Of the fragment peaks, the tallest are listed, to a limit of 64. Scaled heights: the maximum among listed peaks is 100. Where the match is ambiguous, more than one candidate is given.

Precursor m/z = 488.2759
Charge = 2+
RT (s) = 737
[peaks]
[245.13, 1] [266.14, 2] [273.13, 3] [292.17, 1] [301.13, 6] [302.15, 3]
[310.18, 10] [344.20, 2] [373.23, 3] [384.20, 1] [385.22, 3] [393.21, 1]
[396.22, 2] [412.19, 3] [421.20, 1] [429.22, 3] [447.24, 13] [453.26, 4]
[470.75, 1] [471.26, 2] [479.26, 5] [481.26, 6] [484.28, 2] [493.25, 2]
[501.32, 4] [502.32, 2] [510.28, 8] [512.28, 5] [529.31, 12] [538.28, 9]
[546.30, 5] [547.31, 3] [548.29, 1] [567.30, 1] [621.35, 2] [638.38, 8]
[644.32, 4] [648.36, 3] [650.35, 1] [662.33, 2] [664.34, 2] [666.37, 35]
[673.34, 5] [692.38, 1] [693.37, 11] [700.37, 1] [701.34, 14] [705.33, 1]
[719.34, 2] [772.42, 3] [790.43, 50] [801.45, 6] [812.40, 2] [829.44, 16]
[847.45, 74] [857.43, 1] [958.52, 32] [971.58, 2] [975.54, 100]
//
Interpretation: KGPFVHYK, probability 99%
Formula: C48H70N12O10
Calculated monoisotopic mass: 974.5338 Da
Error: +3.5 ppm
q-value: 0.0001
From protein: Small ribosomal subunit protein uS19 (rpsS, A5FMZ6)
Taxon: Flavobacterium johnsoniae
Precursor neutral mass: 974.537 Da
Ions assigned:
310.18: y2
447.24: y3
546.30: y4
693.37: y5
790.43: y6
847.45: y7
529.31: b5
666.37: b6
829.44: b7
292.17: y2-18
429.22: y3-18
512.28: b5-17
648.36: b6-18
812.40: b7-17
501.32: a5
638.38: a6
975.54: p
245.13: int(PF)
301.13: int(HY)
302.15: int(GPF)
344.20: int(PFV)
384.20: int(FVH)
644.32: int(PFVHY)

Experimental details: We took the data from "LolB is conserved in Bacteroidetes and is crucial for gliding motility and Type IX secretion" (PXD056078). Derived from Flavobacterium johnsoniae. The digestion used trypsin. These spectra were measured on timsTOF Pro.